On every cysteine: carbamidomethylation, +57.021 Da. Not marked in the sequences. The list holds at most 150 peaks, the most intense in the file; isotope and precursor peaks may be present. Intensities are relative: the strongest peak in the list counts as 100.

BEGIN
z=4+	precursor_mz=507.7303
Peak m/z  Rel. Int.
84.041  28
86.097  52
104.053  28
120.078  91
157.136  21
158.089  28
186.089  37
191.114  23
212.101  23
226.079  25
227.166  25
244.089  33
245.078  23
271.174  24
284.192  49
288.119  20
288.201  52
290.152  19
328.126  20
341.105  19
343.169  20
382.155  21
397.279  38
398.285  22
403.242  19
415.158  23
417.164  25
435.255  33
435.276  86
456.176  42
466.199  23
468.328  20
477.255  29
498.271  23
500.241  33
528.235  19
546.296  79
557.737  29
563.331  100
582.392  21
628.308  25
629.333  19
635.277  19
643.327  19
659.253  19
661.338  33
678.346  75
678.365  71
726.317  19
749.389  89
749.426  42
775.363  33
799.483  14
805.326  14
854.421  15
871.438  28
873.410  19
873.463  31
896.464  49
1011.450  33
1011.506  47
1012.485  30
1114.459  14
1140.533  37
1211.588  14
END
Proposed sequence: GQNDLMGTAEDFADQFLR (99%)
Chemical formula: C86H130N24O31S
Intensity explained: 43%
Cleavages seen: 12 of 17
Protein match: Surfeit locus protein 4 (SURF4, O15260)
Location: 2-19
Species: Homo sapiens
Neutral mass: 2026.892 Da
Peaks accounted for: 86.097 immonium L/I; 104.053 immonium M; 158.089 a(2); 186.089 b(2); 245.078 internal-ED; 271.174 y(2)-NH3; 288.201 y(2); 415.158 b(4); 417.164 internal-TAED; 435.276 y(3); 528.235 b(5); 546.296 y(4)-NH3; 563.331 y(4); 661.338 y(5)-NH3; 678.365 y(5); 749.389 y(6); 896.464 y(7); 1011.506 y(8); 1114.459 b(11)-H2O; 1140.533 y(9); 1211.588 y(10)

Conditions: The biological source of the sample is Homo sapiens. Recorded for this sample: material: induced pluripotent stem cells; strain: 32R1-P32. Cleavage enzyme: trypsin. Acquisition instrument: TripleTOF 5600.